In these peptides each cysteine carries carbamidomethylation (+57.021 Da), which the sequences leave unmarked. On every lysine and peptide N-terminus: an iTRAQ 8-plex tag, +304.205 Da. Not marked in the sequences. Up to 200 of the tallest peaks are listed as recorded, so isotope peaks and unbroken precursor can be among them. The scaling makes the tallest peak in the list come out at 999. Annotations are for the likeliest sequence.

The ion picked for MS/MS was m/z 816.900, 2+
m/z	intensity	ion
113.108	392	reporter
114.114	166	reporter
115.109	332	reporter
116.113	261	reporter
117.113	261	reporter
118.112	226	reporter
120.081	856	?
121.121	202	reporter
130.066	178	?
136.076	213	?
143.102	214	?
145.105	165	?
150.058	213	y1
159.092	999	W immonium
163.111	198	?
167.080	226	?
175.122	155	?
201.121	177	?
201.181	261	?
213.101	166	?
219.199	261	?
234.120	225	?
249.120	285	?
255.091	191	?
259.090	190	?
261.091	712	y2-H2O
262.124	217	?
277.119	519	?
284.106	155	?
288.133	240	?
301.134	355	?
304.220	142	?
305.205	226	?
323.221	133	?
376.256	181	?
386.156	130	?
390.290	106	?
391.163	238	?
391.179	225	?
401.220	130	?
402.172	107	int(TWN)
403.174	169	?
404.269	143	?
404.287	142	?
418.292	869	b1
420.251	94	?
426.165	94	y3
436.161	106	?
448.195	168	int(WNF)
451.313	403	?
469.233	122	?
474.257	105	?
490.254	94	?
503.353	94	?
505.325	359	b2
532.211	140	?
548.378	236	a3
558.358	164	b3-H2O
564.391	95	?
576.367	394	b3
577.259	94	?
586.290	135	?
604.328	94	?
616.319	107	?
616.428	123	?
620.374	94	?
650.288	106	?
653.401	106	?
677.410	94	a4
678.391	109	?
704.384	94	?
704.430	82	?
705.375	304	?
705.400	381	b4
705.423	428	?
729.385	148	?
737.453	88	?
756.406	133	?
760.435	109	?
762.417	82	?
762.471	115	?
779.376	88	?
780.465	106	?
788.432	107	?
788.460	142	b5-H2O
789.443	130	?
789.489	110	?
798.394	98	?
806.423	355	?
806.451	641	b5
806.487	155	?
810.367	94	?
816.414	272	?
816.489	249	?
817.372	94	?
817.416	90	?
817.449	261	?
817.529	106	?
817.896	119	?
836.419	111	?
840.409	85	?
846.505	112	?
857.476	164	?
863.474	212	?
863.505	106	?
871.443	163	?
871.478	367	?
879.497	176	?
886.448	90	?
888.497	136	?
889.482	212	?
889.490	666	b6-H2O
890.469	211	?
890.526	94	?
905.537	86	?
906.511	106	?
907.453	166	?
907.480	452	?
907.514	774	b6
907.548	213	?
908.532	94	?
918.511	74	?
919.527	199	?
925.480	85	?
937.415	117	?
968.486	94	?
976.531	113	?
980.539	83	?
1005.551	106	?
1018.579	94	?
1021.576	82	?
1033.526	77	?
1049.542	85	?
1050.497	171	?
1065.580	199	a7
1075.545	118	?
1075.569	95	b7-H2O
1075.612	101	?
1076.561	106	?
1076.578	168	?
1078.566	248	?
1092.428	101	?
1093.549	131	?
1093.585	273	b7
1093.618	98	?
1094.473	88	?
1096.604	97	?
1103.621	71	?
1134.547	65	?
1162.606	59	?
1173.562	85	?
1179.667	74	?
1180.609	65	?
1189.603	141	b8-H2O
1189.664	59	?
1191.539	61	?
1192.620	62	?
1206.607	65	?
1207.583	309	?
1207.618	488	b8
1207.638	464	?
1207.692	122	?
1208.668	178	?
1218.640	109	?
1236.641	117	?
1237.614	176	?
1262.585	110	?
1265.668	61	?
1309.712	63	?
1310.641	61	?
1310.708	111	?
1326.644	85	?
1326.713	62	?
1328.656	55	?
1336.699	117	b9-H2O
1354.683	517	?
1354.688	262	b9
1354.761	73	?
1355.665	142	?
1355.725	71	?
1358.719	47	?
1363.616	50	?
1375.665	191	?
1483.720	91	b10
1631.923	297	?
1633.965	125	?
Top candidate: LSAETTWNFEM (0.99)
Modifications: only the fixed ones; Formula: C66[13C]7H109N16[15N]O23S; Calculated mass: 1631.7808 Da; Explained intensity: 31%; Bonds covered: 10 of 10; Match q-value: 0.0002; Protein match: Uncharacterized protein (Ahy_B06g086102, A0A444YWP8); Organism: Arachis hypogaea; Stretches of unproven order: none

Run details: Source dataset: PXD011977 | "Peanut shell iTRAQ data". The material is from Arachis hypogaea. Proteins were cut into peptides with trypsin. Recorded on TripleTOF 5600.